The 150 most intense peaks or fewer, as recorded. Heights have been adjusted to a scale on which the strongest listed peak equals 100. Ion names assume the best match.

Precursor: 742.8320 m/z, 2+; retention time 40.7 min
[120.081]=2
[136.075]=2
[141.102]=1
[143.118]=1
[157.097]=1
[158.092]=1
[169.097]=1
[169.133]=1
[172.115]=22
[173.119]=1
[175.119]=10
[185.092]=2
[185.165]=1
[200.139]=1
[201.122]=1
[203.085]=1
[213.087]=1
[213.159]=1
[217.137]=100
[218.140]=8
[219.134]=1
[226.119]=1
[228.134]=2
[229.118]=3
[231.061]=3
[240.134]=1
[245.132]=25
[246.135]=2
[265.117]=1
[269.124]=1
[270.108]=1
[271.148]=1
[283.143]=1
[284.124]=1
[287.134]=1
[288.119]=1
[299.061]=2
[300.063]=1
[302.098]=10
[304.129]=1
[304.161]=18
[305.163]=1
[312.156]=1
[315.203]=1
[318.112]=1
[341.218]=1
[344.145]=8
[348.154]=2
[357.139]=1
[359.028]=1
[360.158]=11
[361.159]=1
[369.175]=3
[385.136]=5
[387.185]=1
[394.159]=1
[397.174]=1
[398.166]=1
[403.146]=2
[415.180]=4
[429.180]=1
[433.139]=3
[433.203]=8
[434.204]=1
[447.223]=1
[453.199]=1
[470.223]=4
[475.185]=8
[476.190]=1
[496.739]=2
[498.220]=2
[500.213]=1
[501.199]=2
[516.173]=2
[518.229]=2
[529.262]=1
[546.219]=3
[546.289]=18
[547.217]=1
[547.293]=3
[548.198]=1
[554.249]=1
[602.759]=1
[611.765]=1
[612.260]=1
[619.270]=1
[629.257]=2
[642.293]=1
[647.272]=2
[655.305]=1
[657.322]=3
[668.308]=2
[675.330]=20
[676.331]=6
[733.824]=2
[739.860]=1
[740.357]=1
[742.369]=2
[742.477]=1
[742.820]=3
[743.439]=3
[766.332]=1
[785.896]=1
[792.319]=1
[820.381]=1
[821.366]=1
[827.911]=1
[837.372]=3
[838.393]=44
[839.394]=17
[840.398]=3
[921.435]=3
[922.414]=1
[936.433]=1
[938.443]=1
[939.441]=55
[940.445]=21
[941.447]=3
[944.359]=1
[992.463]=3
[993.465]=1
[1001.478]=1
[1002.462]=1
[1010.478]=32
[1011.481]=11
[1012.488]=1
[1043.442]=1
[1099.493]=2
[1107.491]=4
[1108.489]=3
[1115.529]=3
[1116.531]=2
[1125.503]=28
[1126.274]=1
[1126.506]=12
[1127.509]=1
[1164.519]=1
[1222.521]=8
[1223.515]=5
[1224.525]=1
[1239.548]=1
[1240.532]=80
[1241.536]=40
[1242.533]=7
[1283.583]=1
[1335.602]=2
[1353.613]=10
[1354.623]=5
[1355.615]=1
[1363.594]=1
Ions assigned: 175.119 y1 +R; 304.161 y2 +E; 433.203 y3 +E; 546.289 y4 +L; 675.330 y5 +E; 838.393 y6 +Y; 939.441 y7 +T; 470.223 y7(2+); 1010.478 y8 +A; 1125.503 y9 +D; 1240.532 y10 +N[Deamidated]; 1353.613 y11 +L; 245.132 b2 +ML; 360.158 b3 +N[Deamidated]; 475.185 b4 +D; 546.219 b5 +A; 647.272 b6 +T; 158.092 y1-NH3; 287.134 y2-NH3; 529.262 y4-NH3; 657.322 y5-H2O; 820.381 y6-H2O; 821.366 y6-NH3; 921.435 y7-H2O; 922.414 y7-NH3; 992.463 y8-H2O; 496.739 y8-H2O(2+); 1107.491 y9-H2O; 554.249 y9-H2O(2+); 1222.521 y10-H2O; 611.765 y10-H2O(2+); 1335.602 y11-H2O; 668.308 y11-H2O(2+); 629.257 b6-H2O; 792.319 b7-H2O; 217.137 a2; 518.229 a5; 733.824 parent-H2O(2+); 201.122 int(LN[Deamidated]-CO); 229.118 int(LN[Deamidated]); 231.061 int(N[Deamidated]D); 265.117 int(TY); 270.108 int(DAT-H2O); 288.119 int(DAT); 302.098 int(N[Deamidated]DA); 344.145 int(LN[Deamidated]D); 394.159 int(TYE); 403.146 int(N[Deamidated]DAT); 415.180 int(LN[Deamidated]DA); 136.075 imm Y; 218.140 a2 isotope; 246.135 b2 isotope; 305.163 y2 isotope; 361.159 b3 isotope; 434.204 y3 isotope; 476.190 b4 isotope; 547.217 b5 isotope; 547.293 y4 isotope; 676.331 y5 isotope; 839.394 y6 isotope; 840.398 y6 2nd isotope; 940.445 y7 isotope; 941.447 y7 2nd isotope; 993.465 y8-H2O isotope; 1011.481 y8 isotope; 1012.488 y8 2nd isotope; 1108.489 y9-H2O isotope; 1126.506 y9 isotope; 1127.509 y9 2nd isotope; 1223.515 y10-H2O isotope; 1224.525 y10-H2O 2nd isotope; 1241.536 y10 isotope; 1242.533 y10 2nd isotope; 1354.623 y11 isotope; 1355.615 y11 2nd isotope
Sequence: MLN[Deamidated]DATYELEER
Estimated probability: 99%
Modified residues: deamidation on N3
Error: -0.4 ppm
Species: Homo sapiens
Order not fixed by the main ion series: none

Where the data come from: Organism(s): Homo sapiens. Protease: trypsin. Ions fragmented via HCD.